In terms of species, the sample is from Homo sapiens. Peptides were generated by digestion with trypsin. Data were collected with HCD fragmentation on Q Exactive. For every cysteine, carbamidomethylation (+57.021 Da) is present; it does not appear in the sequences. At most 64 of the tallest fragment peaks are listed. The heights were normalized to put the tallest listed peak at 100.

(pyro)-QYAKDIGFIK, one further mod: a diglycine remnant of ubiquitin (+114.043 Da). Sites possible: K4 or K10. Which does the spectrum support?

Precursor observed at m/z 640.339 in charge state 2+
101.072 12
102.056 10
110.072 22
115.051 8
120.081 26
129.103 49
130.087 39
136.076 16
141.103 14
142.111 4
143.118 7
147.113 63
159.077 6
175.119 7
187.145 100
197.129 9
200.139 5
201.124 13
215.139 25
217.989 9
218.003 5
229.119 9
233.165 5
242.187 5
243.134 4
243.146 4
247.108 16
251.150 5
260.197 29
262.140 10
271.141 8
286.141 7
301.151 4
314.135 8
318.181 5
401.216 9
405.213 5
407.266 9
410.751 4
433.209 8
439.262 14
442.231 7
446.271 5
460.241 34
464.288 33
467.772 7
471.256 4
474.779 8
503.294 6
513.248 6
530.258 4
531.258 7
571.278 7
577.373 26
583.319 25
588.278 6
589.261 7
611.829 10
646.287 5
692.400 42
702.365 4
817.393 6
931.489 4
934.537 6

Localization to K4 is in line with y1 at 147.113, y4 at 464.288 and y6 at 692.400; localization to K10 is not. The residue carrying it is K4: (pyro)-QYAK(gg)DIGFIK.

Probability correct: 99%
Peak annotations: 147.113 (y1 +K), 260.197 (y2 +I), 407.266 (y3 +F), 464.288 (y4 +G), 577.373 (y5 +I), 692.400 (y6 +D), 934.537 (y7 +K(gg)), 467.772 (y7(2+)), 503.294 (y8(2+) +A), 588.278 (b4), 129.103 (y1-H2O), 130.087 (y1-NH3), 242.187 (y2-H2O), 247.108 (a2), 286.141 (internal DIG), 318.181 (internal IGF), 433.209 (internal DIGF), 471.256 (internal K(gg)DI), 101.072 (immonium Q), 120.081 (immonium F), 136.076 (immonium Y)